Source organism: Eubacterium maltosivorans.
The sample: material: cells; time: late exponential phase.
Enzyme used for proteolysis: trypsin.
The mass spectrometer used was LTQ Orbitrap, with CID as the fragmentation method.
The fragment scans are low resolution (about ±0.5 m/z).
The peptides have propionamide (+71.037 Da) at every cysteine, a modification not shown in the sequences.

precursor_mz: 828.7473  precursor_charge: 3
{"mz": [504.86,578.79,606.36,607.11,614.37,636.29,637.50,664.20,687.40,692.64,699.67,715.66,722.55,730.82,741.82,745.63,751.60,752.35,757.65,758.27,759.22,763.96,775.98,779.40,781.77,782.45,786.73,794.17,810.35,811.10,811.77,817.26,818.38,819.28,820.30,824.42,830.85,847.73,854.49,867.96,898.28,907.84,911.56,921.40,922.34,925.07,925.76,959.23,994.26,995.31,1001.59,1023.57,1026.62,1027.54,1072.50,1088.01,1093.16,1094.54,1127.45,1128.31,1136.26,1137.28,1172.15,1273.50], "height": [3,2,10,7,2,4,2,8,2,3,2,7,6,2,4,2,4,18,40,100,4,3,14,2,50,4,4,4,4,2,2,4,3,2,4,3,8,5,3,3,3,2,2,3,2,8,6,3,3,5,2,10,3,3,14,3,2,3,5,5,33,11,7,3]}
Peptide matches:
  AAAPEGFDSIKAN(+0.98)GKQFDGLQYR (fairly high)
Mods: deamidation on N13
Chemical formula: C110H166N30O36
Precursor error: +4.8 ppm
Share of listed intensity explained: 31%
Cleavages seen: 6 of 22
Protein match: Pyruvate:ferredoxin oxidoreductase (nifJ, A0A4P9C5U9)
Protein positions: 717-739
Taxon: Eubacterium maltosivorans
Measured neutral mass: 2483.220 Da
Order taken from the database: P4-A12, G14-K15, Q16-D18, G19-R23
Interpreted peaks: y_8 (1026.62) | y_10(2+) (606.36) | y_11(2+) (664.20) | y_20(2+) (1136.26) | y_20(3+) (757.65) | y_21(3+) (781.77) | b_13 (1273.50) | b_18(2+) (925.07)